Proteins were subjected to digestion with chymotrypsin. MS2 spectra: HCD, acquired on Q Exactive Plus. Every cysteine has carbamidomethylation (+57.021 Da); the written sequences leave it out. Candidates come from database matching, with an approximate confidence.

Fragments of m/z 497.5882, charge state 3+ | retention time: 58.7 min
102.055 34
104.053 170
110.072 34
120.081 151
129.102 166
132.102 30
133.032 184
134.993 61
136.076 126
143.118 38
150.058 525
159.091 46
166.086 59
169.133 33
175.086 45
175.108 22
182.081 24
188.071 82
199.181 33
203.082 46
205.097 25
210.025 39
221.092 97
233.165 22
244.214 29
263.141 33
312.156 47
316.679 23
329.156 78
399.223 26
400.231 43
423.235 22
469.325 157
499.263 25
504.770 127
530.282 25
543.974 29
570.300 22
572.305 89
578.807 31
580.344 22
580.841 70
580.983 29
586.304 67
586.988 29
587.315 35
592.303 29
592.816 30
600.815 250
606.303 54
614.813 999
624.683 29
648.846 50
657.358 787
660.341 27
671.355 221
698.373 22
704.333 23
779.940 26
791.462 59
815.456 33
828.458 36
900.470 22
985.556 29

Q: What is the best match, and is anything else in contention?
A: {"RGDGIAARGPGYGIM": 0.99}

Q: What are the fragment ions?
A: b13 2+ at 614.813, y1 at 150.058, b14 2+ at 671.355, Imm-M at 104.053, b11 2+ at 504.770, Imm-Y at 136.076, GY internal at 221.092, b3 at 329.156, b12 2+ at 586.304, b13-NH3 2+ at 606.303, y2 at 263.141, b8 2+ at 399.223, b5 at 499.263, b6 at 570.300

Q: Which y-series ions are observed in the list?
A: y1 and y2.

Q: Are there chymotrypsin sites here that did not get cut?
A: 1; cleavage was missed after Y12.